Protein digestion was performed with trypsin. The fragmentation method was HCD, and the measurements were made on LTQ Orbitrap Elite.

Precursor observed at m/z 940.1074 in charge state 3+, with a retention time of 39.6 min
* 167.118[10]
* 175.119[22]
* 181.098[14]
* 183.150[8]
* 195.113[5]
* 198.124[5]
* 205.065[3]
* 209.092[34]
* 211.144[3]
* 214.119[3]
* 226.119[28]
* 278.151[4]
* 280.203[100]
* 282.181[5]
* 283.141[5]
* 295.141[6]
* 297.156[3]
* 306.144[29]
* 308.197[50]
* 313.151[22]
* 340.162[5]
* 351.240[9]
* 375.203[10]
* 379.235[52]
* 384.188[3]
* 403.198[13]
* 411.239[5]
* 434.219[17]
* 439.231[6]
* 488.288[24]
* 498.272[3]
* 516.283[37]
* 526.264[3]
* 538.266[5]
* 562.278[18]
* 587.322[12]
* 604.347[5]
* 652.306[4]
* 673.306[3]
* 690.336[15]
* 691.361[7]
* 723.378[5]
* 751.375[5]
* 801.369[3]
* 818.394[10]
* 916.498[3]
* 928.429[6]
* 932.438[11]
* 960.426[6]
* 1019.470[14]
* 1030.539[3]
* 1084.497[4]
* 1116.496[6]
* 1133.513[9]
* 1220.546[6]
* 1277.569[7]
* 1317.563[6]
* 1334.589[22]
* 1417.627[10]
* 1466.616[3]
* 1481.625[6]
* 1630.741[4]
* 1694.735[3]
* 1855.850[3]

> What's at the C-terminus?
R, that is, arginine.

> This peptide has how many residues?
The peptide is 27 residues long.

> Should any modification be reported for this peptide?
Modified: yes (cyclisation to pyroglutamate on the N-terminus and oxidation on M15).

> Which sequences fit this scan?
[Gln->pyro-Glu]-QPPPLAPQSPQGGVM[Oxidation]GGSNSNQQQQMR 0.99

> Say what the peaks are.
- internal PP-28, 167.12
- y1, 175.12
- a2, 181.10
- internal PL-28, 183.15
- internal PP, 195.11
- internal PQ-28, 198.12
- internal M[Oxidation]G, 205.07
- b2, 209.09
- internal PL, 211.14
- internal GGV, 214.12
- internal PQ, 226.12
- a3, 278.15
- internal PLA, 282.18
- internal PQG, 283.14
- internal PQS-18, 295.14
- internal APQ, 297.16
- b3, 306.14
- internal PPL, 308.20
- internal PQS, 313.15
- internal PQGG, 340.16
- a4, 375.20
- internal PPLA, 379.24
- internal APQS, 384.19
- b4, 403.20
- y3, 434.22
- internal PQGGV, 439.23
- a5, 488.29
- b5-18, 498.27
- b5, 516.28
- internal PQSPQ, 538.27
- y4, 562.28
- b6, 587.32
- internal PPLAPQ, 604.35
- y5-17, 673.31
- y5, 690.34
- y6-17, 801.37
- y6, 818.39
- y18-64^2, 928.43
- y7, 932.44
- y18^2, 960.43
- y8, 1019.47
- y21-64^2, 1084.50
- y21^2, 1116.50
- y9, 1133.51
- y10, 1220.55
- y11, 1277.57
- y12-17, 1317.56
- y12, 1334.59
- y13-64, 1417.63
- y13, 1481.63
- y16-64, 1630.74
- y16, 1694.74
- y18-64, 1855.85

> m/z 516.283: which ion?
m/z 516.283 is labelled b5, which refers to the first 5 residues (QPPPL), charge 1+.

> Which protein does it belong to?
Transcriptional coactivator YAP1 (YAP1, P46937), residues 281 to 307.

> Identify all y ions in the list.
y1, y3, y4, y5, y6, y7, y8, y9, y10, y11, y12, y13, y16, y18 and y21.